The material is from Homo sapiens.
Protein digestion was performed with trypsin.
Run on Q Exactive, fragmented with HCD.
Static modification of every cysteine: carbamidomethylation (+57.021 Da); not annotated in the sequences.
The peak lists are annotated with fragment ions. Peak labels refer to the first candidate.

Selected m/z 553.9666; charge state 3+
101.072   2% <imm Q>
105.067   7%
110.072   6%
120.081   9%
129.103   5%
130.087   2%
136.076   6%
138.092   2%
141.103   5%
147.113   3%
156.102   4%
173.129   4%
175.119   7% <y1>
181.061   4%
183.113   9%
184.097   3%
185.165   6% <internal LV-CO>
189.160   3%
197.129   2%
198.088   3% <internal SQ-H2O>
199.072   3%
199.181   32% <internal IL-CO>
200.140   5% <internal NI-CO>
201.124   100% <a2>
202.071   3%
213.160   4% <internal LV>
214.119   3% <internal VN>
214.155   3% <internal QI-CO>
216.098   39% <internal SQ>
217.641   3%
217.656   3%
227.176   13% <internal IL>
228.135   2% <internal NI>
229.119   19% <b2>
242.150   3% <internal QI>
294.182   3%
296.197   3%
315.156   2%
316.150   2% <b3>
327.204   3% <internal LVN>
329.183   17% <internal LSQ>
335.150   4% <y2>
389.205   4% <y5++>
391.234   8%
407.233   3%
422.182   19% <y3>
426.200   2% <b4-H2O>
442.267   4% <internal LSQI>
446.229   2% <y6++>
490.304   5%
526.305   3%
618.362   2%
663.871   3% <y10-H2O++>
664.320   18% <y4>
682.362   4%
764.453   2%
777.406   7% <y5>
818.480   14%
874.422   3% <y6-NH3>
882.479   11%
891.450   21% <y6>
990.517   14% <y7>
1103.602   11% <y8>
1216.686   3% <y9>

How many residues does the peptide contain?
The peptide has 13 residues.

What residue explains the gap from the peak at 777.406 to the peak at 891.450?
A difference of 114.044 is observed; it matches asparagine (N), residue mass 114.043.

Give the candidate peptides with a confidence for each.
DLSQILVNIK[GG]SCR (confident, 99%)

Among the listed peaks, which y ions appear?
y1, y2, y3, y4, y5, y6, y7, y8 and y9.

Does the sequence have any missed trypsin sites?
No, none.

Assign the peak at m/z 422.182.
The peak at m/z 422.182 belongs to y3, i.e. the last 3 residues (SCR), charge 1+.